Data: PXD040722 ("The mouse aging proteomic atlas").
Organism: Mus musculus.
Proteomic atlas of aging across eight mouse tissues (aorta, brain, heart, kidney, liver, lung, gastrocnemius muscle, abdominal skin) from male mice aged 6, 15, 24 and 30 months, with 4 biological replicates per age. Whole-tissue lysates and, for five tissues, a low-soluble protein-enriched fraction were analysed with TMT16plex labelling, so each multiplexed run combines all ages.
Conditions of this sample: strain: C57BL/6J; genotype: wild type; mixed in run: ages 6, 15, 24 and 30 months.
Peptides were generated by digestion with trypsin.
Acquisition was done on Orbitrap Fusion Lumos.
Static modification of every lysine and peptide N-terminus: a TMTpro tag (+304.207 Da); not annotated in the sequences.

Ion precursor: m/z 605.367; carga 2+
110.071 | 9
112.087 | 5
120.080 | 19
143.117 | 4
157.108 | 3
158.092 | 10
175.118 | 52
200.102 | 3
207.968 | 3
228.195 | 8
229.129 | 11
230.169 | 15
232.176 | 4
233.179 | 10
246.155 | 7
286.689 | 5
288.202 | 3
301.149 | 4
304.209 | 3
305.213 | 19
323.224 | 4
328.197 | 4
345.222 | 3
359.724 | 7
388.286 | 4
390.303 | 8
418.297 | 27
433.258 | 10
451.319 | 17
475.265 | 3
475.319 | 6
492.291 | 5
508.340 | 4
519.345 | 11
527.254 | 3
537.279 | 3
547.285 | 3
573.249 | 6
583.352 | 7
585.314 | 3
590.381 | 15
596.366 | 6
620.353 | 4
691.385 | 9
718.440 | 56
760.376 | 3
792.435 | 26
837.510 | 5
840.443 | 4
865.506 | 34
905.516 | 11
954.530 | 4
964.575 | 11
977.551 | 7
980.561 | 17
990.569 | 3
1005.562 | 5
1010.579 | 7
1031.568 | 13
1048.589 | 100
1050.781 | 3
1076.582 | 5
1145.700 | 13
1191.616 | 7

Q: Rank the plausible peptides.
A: LTAQFVAR
Assignment confidence: confident

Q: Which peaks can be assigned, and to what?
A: 175.118 is y1, 246.155 is y2, 345.222 is y3, 492.291 is y4, 620.353 is y5, 691.385 is y6, 792.435 is y7, 418.297 is b1, 519.345 is b2, 590.381 is b3, 718.440 is b4, 865.506 is b5, 964.575 is b6, 157.108 is y1-H2O, 158.092 is y1-NH3, 229.129 is y2-NH3, 328.197 is y3-NH3, 475.265 is y4-NH3, 390.303 is a1, 837.510 is a5, 596.366 is precursor-H2O++, 200.102 is internal AQ, 301.149 is internal TAQ, 112.087 is R-NH3 immonium, 120.080 is F immonium, 305.213 is intact tag

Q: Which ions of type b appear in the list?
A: b1, b2, b3, b4, b5 and b6.

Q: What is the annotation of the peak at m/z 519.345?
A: The identity of the m/z 519.345 peak is b2: the first 2 residues (LT), charge 1+.

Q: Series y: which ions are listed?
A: y1, y2, y3, y4, y5, y6 and y7.

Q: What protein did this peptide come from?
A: Splicing factor 3A subunit 1 (Sf3a1, Q8K4Z5), residues 169 to 176 (shared; other genes: 1).